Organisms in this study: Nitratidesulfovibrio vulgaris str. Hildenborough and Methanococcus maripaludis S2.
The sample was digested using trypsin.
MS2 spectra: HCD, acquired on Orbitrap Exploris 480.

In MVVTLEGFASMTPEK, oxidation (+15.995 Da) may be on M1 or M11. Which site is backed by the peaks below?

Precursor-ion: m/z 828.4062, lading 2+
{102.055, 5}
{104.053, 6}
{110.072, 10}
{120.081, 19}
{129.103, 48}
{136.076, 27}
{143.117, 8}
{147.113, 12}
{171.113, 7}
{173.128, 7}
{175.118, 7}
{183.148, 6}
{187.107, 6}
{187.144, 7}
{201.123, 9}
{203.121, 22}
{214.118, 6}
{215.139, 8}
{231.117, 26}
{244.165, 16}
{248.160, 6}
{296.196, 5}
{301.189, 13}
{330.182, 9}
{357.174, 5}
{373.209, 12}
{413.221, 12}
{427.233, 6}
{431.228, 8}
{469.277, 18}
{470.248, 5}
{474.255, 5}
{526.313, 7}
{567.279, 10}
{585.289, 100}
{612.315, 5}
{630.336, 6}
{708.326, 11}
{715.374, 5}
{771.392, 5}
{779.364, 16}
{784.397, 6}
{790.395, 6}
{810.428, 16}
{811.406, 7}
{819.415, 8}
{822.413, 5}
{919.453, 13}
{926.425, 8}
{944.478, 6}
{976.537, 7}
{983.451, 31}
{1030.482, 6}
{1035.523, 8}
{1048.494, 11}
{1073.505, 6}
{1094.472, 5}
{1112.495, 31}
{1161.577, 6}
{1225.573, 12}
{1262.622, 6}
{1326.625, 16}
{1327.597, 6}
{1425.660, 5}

site: M11 | peptide: MVVTLEGFASM[+15.9949]TPEK. Ion evidence (b2 at 231.117, y9 at 983.451 and y10 at 1112.495) fits M11, not M1.

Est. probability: 0.99
Peak annotations: 147.113 -> y1 | 373.209 -> y3 | 474.255 -> y4 | 708.326 -> y6 | 779.364 -> y7 | 926.425 -> y8 | 983.451 -> y9 | 1112.495 -> y10 | 1225.573 -> y11 | 1326.625 -> y12 | 231.117 -> b2 | 330.182 -> b3 | 431.228 -> b4 | 1035.523 -> b10 | 129.103 -> y1-H2O | 919.453 -> y9-CH4SO | 1048.494 -> y10-CH4SO | 1094.472 -> y10-H2O | 1161.577 -> y11-CH4SO | 1262.622 -> y12-CH4SO | 413.221 -> b4-H2O | 526.313 -> b5-H2O | 203.121 -> a2 | 102.055 -> immonium E | 104.053 -> immonium M | 120.081 -> immonium F